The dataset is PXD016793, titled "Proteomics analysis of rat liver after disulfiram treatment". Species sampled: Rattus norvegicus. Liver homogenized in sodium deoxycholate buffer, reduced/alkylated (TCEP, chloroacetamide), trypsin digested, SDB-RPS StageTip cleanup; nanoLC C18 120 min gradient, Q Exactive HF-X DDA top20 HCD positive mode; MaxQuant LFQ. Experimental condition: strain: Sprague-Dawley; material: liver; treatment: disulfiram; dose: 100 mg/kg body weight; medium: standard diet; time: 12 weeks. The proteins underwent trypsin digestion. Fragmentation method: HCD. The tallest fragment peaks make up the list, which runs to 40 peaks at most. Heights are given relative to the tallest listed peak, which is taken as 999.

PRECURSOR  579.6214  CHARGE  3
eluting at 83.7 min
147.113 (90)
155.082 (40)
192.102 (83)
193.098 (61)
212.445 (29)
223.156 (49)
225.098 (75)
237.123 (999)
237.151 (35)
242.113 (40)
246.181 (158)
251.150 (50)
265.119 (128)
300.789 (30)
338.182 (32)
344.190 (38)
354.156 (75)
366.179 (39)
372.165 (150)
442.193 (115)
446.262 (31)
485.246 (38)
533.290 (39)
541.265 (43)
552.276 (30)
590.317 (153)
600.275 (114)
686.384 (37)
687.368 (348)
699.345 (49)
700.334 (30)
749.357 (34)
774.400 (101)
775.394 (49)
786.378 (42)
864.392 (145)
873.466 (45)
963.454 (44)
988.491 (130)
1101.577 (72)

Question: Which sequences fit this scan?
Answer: TYFSHIDVSPGSAQ[Deamidated]VK
Estimated confidence: 0.98
Alternative assignments: n/a

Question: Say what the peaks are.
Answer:
| m/z | ion |
|---|---|
| 147.113 | y1 |
| 246.181 | y2 |
| 446.262 | y4 |
| 533.290 | y5 |
| 590.317 | y6 |
| 687.368 | y7 |
| 344.190 | y7^2+ |
| 774.400 | y8 |
| 873.466 | y9 |
| 988.491 | y10 |
| 1101.577 | y11 |
| 265.119 | b2 |
| 749.357 | b6 |
| 864.392 | b7 |
| 963.454 | b8 |
| 366.179 | b6-H2O^2+ |
| 237.123 | a2 |
| 155.082 | internal PG |
| 223.156 | internal HI-CO |
| 225.098 | internal SH |
| 242.113 | internal SPG |
| 251.150 | internal HI |
| 338.182 | internal SHI |
| 354.156 | internal FSH-H2O |
| 372.165 | internal FSH |
| 442.193 | internal PGSAQ[Deamidated] |
| 541.265 | internal PGSAQ[Deamidated]V |

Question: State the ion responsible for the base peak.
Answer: For m/z 237.123, the assignment is a2: the first 2 residues (TY), charge 1+, minus CO.

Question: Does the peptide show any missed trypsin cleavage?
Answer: None were missed.

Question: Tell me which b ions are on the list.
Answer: b2, b6, b7 and b8.

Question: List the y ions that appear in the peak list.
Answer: y1, y2, y4, y5, y6, y7, y8, y9, y10 and y11.